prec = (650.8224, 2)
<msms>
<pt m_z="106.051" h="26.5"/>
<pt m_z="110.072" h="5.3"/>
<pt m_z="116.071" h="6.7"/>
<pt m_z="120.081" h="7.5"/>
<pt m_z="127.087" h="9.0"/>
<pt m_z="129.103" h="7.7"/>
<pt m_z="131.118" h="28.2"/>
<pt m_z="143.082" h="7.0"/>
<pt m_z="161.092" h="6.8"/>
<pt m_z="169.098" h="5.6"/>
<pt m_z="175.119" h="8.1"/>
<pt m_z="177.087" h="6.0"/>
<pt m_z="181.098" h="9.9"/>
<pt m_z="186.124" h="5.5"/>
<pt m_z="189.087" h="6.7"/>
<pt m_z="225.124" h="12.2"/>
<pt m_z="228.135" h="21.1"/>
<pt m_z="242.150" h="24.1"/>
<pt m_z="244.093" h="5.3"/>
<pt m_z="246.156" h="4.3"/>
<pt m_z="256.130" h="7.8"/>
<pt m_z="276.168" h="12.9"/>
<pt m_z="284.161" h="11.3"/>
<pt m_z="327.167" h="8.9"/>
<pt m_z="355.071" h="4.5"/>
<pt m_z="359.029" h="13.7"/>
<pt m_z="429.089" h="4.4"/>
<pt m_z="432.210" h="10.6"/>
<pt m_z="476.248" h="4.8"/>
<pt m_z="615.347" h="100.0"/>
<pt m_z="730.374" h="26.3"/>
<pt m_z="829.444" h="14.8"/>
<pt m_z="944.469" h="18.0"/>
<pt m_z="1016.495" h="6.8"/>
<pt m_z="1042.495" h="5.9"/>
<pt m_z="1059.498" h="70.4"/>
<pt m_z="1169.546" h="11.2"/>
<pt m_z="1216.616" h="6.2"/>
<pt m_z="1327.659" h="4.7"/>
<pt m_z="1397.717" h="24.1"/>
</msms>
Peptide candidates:
* LQN[+0.9840]DVDPIETR (confidence 99%)
PTMs: deamidation on N3
Formula: C54H89N15O22
Theoretical neutral mass: 1299.6307 Da
Mass error: -0.3 ppm
Intensity explained: 52%
Bond coverage: 7 of 10
Neutral mass: 1299.630 Da
Residues the ladder does not order: L1-Q2, P7-E9
Ion assignments:
175.119 → y1
276.168 → y2
615.347 → y5
730.374 → y6
829.444 → y7
944.469 → y8
1059.498 → y9
242.150 → b2
1169.546 → y10-H2O
225.124 → b2-NH3
244.093 → int. QN[+0.9840]

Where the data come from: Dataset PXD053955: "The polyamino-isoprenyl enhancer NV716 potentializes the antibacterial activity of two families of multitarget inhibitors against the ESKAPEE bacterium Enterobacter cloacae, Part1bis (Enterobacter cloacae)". Sample: Enterobacter cloacae. Sample conditions: strain: ATCC 23355; material: cell lysate; extract: streptavidin enrichment of click-labelled proteins. Digestion was done with trypsin. The spectra were recorded on Q Exactive Plus. Fragments with a clear isotope pattern were recalculated as singly charged ions.